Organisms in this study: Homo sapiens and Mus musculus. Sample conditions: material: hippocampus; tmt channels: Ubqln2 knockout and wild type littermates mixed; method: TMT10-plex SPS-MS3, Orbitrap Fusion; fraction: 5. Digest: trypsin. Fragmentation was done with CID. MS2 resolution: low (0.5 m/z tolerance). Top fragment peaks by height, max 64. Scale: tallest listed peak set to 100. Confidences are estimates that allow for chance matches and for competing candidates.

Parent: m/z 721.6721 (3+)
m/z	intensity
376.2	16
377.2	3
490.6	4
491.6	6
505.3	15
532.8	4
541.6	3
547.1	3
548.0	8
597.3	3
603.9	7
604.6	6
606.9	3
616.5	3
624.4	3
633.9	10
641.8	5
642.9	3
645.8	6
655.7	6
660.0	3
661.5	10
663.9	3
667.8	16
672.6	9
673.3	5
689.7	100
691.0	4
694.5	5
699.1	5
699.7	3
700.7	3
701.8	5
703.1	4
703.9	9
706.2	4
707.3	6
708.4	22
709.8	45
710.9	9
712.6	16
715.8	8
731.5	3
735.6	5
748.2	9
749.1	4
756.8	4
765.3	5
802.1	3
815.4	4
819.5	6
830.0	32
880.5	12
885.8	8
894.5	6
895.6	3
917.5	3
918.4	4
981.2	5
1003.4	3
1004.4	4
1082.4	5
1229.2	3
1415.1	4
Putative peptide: [TMT6plex]-QEDFMTTM[Oxidation]DANEEK[TMT6plex], very high
Modified residues: a TMT 6/10/11-plex tag on the N-terminus, oxidation on M8 and a TMT 6/10/11-plex tag on K14; Elemental formula: C84[13C]8H145N19[15N]2O34S2; Error: +1.4 ppm; Share of listed intensity explained: 22%; Bond coverage: 7 of 13; Precursor neutral mass: 2161.994 Da; Residues the ladder does not order: Q1-M5, M8-D9
What each peak is:
376.2: y1
377.2: y1 isotope
505.3: y2
672.6: b9^2
715.8: precursor-H2O^3
748.2: y4
765.3: b11^2
819.5: y5
830.0: b12^2
880.5: b5
1082.4: b7